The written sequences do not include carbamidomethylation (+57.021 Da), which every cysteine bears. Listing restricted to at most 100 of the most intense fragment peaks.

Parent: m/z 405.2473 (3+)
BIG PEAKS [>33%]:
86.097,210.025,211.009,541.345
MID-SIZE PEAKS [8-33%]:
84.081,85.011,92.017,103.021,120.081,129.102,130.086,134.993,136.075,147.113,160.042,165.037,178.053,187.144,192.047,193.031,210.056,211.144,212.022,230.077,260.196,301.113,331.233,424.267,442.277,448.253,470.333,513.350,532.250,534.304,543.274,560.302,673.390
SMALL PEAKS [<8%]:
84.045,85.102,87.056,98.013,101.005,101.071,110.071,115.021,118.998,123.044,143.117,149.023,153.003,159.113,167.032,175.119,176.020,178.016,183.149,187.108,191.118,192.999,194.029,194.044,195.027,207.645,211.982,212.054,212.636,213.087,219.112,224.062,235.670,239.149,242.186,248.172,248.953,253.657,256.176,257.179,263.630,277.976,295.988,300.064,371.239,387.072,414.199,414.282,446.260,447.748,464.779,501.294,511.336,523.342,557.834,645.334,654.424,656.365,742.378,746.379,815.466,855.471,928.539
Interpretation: VRVSVLNDALK (confident, 99%)
Formula: C53H96N16O16; Theoretical neutral mass: 1212.7190 Da; Backbone bonds with an ion: 9 of 10; Stretches of unproven order: V3-S4
Explained peaks: 84.08: imm K-NH3; 86.10: imm L/I; 87.06: imm N; 120.08: b2-NH3++; 129.10: y1-H2O+; 130.09: y1-NH3+; 147.11: y1+; 212.64: b4-H2O++; 239.15: b2-NH3+; 242.19: y2-H2O+; 256.18: b2+; 260.20: y2+; 301.11: int. NDA; 331.23: y3+; 414.20: int. LNDA; 414.28: a4+; 424.27: b4-H2O+; 442.28: b4+; 446.26: y4+; 513.35: a5+; 541.35: b5+; 543.27: y5-NH3+; 557.83: y10++; 560.30: y5+; 654.42: b6+; 656.37: y6-NH3+; 673.39: y6+

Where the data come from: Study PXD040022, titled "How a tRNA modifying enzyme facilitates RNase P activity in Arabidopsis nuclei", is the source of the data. This sample is of Nicotiana benthamiana origin. Experimental condition: material: leaves; extract: immunoprecipitation. Proteins were digested with trypsin. MS instrument: Q Exactive.